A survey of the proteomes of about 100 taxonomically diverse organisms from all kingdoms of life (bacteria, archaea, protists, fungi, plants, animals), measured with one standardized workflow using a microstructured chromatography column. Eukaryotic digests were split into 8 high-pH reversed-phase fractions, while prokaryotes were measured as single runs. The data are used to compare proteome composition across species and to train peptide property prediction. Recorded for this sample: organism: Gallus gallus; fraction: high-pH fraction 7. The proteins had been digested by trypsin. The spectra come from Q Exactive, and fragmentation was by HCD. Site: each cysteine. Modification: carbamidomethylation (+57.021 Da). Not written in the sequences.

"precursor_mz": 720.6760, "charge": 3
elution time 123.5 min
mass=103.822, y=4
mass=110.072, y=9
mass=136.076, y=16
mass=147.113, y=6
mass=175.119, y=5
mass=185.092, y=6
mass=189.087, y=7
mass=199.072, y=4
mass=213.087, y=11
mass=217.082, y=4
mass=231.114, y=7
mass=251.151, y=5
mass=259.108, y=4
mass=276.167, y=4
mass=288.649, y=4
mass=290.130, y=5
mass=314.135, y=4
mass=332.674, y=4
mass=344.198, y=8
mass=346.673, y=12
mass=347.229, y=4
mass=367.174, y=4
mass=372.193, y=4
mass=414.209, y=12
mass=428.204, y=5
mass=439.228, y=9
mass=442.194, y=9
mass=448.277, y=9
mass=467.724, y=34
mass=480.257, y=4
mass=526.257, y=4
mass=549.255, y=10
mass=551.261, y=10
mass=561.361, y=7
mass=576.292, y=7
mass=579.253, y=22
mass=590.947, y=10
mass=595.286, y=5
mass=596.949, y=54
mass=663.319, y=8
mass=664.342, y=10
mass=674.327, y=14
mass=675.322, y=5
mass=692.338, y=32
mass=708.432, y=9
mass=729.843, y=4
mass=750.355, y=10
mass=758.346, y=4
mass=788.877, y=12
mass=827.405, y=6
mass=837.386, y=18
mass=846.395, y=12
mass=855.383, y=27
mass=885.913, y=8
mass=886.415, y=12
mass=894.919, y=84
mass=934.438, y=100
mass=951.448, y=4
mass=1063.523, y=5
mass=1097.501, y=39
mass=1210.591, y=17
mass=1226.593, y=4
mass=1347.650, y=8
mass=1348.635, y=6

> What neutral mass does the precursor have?
It is 2159.006 Da, since (m/z − 1.00728) × 3 gives that value.

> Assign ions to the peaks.
175.119	y1
276.167	y2
439.228	y3
576.292	y4
288.649	y4(2+)
663.319	y5
750.355	y6
837.386	y7
934.438	y8
467.724	y8(2+)
1097.501	y9
549.255	y9(2+)
1210.591	y10
1347.650	y11
674.327	y11(2+)
788.877	y13(2+)
846.395	y14(2+)
894.919	y15(2+)
596.949	y15(3+)
259.108	b2
372.193	b3
1063.523	b9
1226.593	b10
729.843	y12-NH3(2+)
885.913	y15-H2O(2+)
886.415	y15-NH3(2+)
231.114	a2
344.198	a3
185.092	internal PS
189.087	internal DT-CO
199.072	internal DT-H2O
213.087	internal PD
217.082	internal DT
251.151	internal HL
314.135	internal PDT
367.174	internal TQH
442.194	internal PDTQ
480.257	internal TQHL
579.253	internal PDTQH
692.338	internal PDTQHL
110.072	immonium H
136.076	immonium Y

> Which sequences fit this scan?
[Gln->pyro-Glu]-QFIPDTQHLYPSSSHYTR
Confidence in the match: 99%